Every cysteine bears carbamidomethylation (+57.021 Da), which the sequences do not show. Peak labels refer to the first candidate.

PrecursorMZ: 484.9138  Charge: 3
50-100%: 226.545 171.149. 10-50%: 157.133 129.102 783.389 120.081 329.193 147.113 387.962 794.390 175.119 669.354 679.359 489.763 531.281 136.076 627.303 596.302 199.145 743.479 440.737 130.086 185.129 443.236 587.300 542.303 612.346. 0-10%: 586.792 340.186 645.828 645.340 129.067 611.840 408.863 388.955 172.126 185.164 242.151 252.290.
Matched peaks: 175.119 = y1; 329.193 = y3; 443.236 = y4; 542.303 = y5; 679.359 = y6; 340.186 = y6++; 794.390 = y7; 489.763 = y9++; 199.145 = b2; 171.149 = a2
Top candidate: VVEM[+15.9949]ALDHVNPGR
Confidence: very strong, 99%
Lower-ranked matches: none
PTMs: oxidation on M4; Calculated mass: 1451.7191 Da; Intensity explained: 27%; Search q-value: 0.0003; From protein: Arginase (FOMPIDRAFT_1037049, S8FCM4); Location: 222-234; Order taken from the database: E3-M4, A5-L6, P11-G12

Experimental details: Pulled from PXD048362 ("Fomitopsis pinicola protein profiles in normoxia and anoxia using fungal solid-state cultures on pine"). Organism of origin: Fomitopsis pinicola. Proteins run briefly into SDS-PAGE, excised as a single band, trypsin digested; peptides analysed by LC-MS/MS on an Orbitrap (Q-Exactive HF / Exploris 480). The digesting enzyme was trypsin. Analysis was carried out on Orbitrap Exploris 480.